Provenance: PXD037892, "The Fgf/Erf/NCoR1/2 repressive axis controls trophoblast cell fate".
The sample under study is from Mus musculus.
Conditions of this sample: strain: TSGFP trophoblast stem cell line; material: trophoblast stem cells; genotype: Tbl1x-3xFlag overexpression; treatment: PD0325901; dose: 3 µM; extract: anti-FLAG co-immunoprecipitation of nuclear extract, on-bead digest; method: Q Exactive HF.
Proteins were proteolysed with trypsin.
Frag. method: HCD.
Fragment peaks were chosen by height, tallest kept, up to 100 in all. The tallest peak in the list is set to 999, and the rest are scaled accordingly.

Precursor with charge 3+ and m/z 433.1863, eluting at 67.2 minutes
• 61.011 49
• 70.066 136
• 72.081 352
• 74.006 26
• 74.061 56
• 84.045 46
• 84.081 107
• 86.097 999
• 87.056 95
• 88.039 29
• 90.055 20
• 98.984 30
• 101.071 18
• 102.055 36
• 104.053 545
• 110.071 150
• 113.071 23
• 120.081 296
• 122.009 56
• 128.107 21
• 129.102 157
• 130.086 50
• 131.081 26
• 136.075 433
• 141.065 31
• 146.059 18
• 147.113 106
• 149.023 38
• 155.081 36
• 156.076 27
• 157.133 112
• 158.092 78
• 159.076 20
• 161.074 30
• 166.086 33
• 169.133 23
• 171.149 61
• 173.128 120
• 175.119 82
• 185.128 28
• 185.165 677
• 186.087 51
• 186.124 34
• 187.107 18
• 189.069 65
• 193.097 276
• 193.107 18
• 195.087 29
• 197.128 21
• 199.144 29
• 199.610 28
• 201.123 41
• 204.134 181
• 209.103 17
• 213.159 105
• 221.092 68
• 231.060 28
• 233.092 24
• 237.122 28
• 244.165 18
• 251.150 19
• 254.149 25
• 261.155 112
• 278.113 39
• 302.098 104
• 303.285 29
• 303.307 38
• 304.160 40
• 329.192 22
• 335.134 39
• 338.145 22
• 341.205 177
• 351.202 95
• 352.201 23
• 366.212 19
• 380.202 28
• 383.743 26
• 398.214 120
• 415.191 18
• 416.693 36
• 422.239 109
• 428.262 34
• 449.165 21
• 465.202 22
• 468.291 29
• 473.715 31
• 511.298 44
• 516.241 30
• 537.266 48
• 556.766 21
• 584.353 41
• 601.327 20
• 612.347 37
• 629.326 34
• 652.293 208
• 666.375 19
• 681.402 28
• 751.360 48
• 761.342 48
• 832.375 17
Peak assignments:
147.113: y1
74.061: y1^2
204.134: y2
261.155: y3
131.081: y3^2
398.214: y4
199.610: y4^2
511.298: y5
612.347: y6
761.342: y7
832.375: y8
416.693: y8^2
473.715: y9^2
189.069: b2
129.102: y1-H2O
130.086: y1-NH3
186.124: y2-H2O
187.107: y2-NH3
380.202: y4-H2O
465.202: y9-NH3^2
161.074: a2
335.134: internal GYN
84.081: imm K-NH3
86.097: imm L/I
87.056: imm N
104.053: imm M
110.071: imm H
136.075: imm Y
Proposed sequence: MGYNAC[+45.9877]TLHGGK
Match probability: 99%
Also possible: none
PTMs: methylthio (MMTS) blocking on C6
Mass error: -3.3 ppm
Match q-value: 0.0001
From protein: Probable ATP-dependent RNA helicase DDX23 (Ddx23, D3Z0M9)
Location: 686-697
Taxon: Mus musculus
Probable co-eluting peptide: LVDDAFGK (2+, m/z 432.73): b2 213.159, y3 351.202, y4 422.239, y5 537.266, y6 652.293, y7 751.360